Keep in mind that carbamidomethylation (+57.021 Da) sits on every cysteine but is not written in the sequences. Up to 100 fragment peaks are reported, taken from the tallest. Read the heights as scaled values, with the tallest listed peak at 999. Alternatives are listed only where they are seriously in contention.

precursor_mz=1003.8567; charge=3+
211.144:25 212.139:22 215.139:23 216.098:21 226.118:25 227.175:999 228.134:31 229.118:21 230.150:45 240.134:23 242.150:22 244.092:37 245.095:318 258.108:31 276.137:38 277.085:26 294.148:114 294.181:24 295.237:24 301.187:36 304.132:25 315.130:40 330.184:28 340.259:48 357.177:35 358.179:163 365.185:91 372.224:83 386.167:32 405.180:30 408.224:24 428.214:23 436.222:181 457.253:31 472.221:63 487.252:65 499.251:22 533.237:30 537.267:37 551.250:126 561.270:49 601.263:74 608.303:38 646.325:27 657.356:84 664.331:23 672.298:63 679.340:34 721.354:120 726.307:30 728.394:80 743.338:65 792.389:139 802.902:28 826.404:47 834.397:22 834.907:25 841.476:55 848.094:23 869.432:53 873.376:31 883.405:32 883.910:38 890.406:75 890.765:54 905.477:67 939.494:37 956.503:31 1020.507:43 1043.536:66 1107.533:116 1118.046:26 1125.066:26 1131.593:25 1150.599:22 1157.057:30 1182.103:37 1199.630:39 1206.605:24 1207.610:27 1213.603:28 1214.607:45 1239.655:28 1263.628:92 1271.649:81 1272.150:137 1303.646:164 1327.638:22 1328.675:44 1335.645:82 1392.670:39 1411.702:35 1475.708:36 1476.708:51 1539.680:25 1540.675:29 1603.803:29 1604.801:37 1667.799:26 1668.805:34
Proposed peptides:
#1 ILIPM[+31.9898]INEAAFIKMEGVSDIAGIDAAM[+15.9949]K	85%
#2 anything else	15%
Mods: dioxidation on M5 and oxidation on M27 | Monoisotopic mass: 3008.5273 Da | Share of listed intensity explained: 61%
Annotated peaks: 294.148 y2, 365.185 y3, 436.222 y4, 551.250 y5, 664.331 y6, 721.354 y7, 792.389 y8, 905.477 y9, 1020.507 y10, 1107.533 y11, 1206.605 y12, 1263.628 y13, 1392.670 y14, 826.404 y16^2+, 1335.645 y25^2+, 890.765 y25^3+, 227.175 b2, 340.259 b3, 956.503 b8, 230.150 y2-CH4SO, 276.137 y2-H2O, 301.187 y3-CH4SO, 372.224 y4-CH4SO, 487.252 y5-CH4SO, 533.237 y5-H2O, 646.325 y6-H2O, 657.356 y7-CH4SO, 728.394 y8-CH4SO, 841.476 y9-CH4SO, 1043.536 y11-CH4SO, 1199.630 y13-CH4SO, 1328.675 y14-CH4SO, 1303.646 y25-CH4SO^2+, 939.494 b8-NH3, 211.144 int(IP), 216.098 int(NE-CO), 228.134 int(IN), 229.118 int(DI), 242.150 int(IAG), 244.092 int(NE), 258.108 int(DAA), 315.130 int(NEA), 357.177 int(INE), 386.167 int(NEAA), 428.214 int(INEA), 1207.610 y12 isotope

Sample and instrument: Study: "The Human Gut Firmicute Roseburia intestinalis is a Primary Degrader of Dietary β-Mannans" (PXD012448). The sample was prepared from Roseburia intestinalis L1-82. Sample conditions: strain: L1-82; genome: PRJNA30005; medium: YCFA with 0.5% glucose; time: mid-exponential phase. The enzyme used for digestion was trypsin. Run on Q Exactive, fragmented with HCD.